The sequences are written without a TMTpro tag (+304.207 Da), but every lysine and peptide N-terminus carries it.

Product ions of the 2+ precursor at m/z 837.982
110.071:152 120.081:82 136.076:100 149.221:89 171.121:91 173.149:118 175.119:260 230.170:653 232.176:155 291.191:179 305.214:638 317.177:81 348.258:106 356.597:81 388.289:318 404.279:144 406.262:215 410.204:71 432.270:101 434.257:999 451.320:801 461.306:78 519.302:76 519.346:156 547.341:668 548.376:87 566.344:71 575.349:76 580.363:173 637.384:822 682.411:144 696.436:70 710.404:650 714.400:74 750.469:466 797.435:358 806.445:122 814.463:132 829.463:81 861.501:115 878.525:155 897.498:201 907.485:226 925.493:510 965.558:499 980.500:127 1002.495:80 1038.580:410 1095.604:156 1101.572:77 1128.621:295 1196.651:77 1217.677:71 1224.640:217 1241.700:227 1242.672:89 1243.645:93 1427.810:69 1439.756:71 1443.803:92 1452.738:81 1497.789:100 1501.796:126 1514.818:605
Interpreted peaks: 451.320 is y_1; 580.363 is y_2; 637.384 is y_3; 750.469 is y_4; 878.525 is y_5; 965.558 is y_6; 1128.621 is y_7; 1241.700 is y_8; 434.257 is b_1; 547.341 is b_2; 710.404 is b_3; 797.435 is b_4; 925.493 is b_5; 1038.580 is b_6; 1095.604 is b_7; 1224.640 is b_8; 861.501 is y_5-17; 907.485 is b_5-18; 406.262 is a_1; 519.346 is a_2; 682.411 is a_3; 897.498 is a_5; 1196.651 is a_8; 829.463 is parent-17^2+; 136.076 is immonium Y; 305.214 is whole tag
Candidate: ELYSQLGEK [near certain]
Matched intensity: 65%
Cleavages seen: 8 of 8
Protein match: Negative elongation factor B (Nelfb, Q8C4Y3)
Measured neutral mass: 1673.949 Da
Order not fixed by the main ion series: none

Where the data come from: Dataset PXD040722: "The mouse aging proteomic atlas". This one is from Mus musculus. The enzyme used for digestion was trypsin. Source instrument: Orbitrap Fusion Lumos.